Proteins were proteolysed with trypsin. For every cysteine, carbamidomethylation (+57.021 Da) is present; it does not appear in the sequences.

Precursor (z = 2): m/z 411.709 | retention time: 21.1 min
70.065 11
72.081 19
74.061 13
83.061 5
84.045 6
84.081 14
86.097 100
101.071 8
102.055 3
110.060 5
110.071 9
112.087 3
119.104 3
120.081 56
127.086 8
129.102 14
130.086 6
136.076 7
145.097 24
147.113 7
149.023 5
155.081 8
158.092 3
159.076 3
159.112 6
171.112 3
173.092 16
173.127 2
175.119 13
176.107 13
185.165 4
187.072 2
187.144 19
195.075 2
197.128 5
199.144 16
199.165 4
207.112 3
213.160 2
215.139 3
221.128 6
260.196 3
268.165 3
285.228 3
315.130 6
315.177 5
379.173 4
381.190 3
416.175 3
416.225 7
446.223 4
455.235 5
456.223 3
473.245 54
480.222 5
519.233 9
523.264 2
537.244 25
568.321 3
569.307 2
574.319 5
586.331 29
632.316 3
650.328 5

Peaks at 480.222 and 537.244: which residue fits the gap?
Between the peaks lies a gap of 57.022, matching glycine (G), for which the residue mass is 57.021.

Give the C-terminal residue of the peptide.
R = arginine.

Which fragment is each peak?
- 175.119: y1
- 379.173: y3
- 480.222: y4
- 537.244: y5
- 650.328: y6
- 173.092: b2
- 158.092: y1-NH3
- 315.177: y3-CH4SO
- 416.225: y4-CH4SO
- 473.245: y5-CH4SO
- 519.233: y5-H2O
- 586.331: y6-CH4SO
- 632.316: y6-H2O
- 155.081: b2-H2O
- 268.165: b3-H2O
- 145.097: a2
- 74.061: immonium T
- 86.097: immonium L/I
- 112.087: immonium R-NH3

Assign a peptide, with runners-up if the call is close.
ATLGTGM(+15.99)R
Match probability: 99%

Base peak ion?
m/z 86.097 = immonium L/I; the immonium ion of leucine or isoleucine.

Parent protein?
23 kDa integral membrane protein (P19331), residues 2 to 9; it is shared, with other genes numbering 1.

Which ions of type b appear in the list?
b2.